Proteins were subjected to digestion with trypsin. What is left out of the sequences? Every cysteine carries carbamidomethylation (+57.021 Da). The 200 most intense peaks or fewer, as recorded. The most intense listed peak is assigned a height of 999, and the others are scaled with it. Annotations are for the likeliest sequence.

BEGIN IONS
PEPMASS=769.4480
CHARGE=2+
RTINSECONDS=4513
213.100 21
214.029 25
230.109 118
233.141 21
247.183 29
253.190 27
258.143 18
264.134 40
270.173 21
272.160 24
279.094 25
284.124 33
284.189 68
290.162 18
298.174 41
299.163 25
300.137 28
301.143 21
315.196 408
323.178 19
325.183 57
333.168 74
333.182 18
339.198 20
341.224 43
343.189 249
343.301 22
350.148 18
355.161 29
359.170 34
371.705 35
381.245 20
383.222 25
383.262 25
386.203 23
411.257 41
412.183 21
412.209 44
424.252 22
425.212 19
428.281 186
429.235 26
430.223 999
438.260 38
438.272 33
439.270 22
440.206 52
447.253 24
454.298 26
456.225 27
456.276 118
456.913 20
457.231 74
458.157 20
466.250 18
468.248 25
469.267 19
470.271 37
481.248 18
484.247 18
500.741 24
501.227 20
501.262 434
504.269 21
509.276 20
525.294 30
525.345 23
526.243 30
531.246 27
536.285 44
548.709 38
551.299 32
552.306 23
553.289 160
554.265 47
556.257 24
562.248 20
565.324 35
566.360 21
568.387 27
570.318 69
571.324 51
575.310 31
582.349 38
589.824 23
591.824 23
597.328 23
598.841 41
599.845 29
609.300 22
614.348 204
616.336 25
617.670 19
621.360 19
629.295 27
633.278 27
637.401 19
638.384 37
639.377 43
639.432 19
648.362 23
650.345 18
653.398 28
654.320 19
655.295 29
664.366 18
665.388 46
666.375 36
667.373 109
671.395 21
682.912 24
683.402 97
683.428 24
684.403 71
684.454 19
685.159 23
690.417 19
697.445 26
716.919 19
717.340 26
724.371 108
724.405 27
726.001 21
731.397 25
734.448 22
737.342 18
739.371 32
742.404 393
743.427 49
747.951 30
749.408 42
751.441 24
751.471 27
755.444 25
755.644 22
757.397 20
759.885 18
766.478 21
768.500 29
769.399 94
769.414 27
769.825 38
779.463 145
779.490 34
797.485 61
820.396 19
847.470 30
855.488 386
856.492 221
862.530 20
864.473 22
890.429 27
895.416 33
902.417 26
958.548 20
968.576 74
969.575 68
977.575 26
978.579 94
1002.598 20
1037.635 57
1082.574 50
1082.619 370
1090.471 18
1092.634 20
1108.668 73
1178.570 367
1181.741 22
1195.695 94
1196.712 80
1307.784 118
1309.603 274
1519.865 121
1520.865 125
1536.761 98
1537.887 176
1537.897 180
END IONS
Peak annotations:
- 333.168: y3
- 430.223: y4
- 501.262: y5
- 614.348: y6
- 742.404: y7
- 371.705: y7^2+
- 855.488: y8
- 968.576: y9
- 1082.619: y10
- 1195.695: y11
- 690.417: y13^2+
- 230.109: b3
- 343.189: b4
- 456.276: b5
- 570.318: b6
- 683.402: b7
- 1037.635: b10
- 1108.668: b11
- 258.143: y2-18
- 412.209: y4-18
- 597.328: y6-17
- 724.405: y7-18
- 325.183: b4-18
- 438.272: b5-18
- 553.289: b6-17
- 665.388: b7-18
- 666.375: b7-17
- 779.463: b8-17
- 428.281: a5
- 1537.887: prec
- 284.124: int. PGE
- 339.198: int. LAPG
- 355.161: int. APGE
- 454.298: int. IINL
- 571.324: b6 13C
- 684.403: b7 13C
- 856.492: y8 13C
- 969.575: y9 13C
Possible sequences:
  GTAIINLLQLAPGEK [0.99]
Theoretical neutral mass: 1536.8875 Da | Mass error: -4.0 ppm | Share of listed intensity explained: 49% | Backbone bonds with an ion: 11 of 14 | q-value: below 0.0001 | Residues the ladder does not order: G1-T2, G13-K15